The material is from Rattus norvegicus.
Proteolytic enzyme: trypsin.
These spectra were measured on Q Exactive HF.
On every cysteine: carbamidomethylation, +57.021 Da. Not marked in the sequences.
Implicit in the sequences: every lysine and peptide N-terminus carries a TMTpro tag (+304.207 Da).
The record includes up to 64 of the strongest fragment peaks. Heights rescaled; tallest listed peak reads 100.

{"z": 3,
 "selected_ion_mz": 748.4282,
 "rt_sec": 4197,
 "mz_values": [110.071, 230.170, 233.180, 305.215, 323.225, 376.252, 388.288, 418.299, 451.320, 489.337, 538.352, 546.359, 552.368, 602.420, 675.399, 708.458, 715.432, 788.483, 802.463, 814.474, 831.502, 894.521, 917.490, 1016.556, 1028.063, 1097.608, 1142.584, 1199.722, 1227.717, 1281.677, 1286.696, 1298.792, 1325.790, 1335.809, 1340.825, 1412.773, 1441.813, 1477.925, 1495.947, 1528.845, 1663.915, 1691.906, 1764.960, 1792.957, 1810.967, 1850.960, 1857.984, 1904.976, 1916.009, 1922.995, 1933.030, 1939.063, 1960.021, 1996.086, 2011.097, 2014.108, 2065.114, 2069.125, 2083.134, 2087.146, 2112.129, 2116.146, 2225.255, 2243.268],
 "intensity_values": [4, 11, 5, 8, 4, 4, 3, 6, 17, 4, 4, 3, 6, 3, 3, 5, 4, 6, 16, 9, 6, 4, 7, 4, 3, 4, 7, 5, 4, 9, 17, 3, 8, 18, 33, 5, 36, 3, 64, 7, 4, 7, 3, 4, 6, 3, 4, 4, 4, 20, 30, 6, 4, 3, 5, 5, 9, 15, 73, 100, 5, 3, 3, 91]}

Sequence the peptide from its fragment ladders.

The precursor ion at m/z 748.4282 carries charge 3+, so its neutral mass is 2242.263 Da.

The y series is read from the C-terminus and starts from water plus a proton (19.018):
y1 451.320: +432.302 = K(+304.21)
y2 552.368: +101.048 = T
y3 715.432: +163.064 = Y
y4 802.463: +87.031 = S
y5 917.490: +115.027 = D
y6 1016.556: +99.066 = V
y ion 1412.773: +396.217 = an open gap
Difference between MH+ and the last y ion: 830.50 = an open gap

b series, read from the N-terminus, starting from a proton (1.007):
b1 418.299: +417.292 = L/I with the terminal +304.21
b2 546.359: +128.060 = Q
b3 675.399: +129.040 = E
b4 831.502: +156.103 = R
b ion 1227.717: +396.215 = an open gap
b ion 1441.813: +214.096 = perhaps D + V (order unknown)
b ion 1528.845: +87.032 = S
b ion 1691.906: +163.061 = Y
b ion 1792.957: +101.051 = T
From: last b ion; to: whole peptide (MH+ - H2O); difference: 432.30 = K(+304.21)

What the steps support is LQER[396.215]VDSYTK; they leave the rest open. Mass does not tell L from I, so L stands for either.

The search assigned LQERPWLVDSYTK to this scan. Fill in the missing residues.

PWL accounts for the 396.215 gap (calc. 396.216).
Peptide mass: 2242.261 Da (calculated).

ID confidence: 99%
Annotated peaks:
305.22	whole tag
418.30	b1
451.32	y1
546.36	b2
552.37	y2
675.40	b3
715.43	y3
802.46	y4
814.47	b4-NH3
831.50	b4
917.49	y5
1016.56	y6
1097.61	b6-NH3
1199.72	a7
1227.72	b7
1412.77	y9
1441.81	b9
1528.85	b10
1663.92	a11
1691.91	b11
1764.96	a12
1792.96	b12
2243.27	prec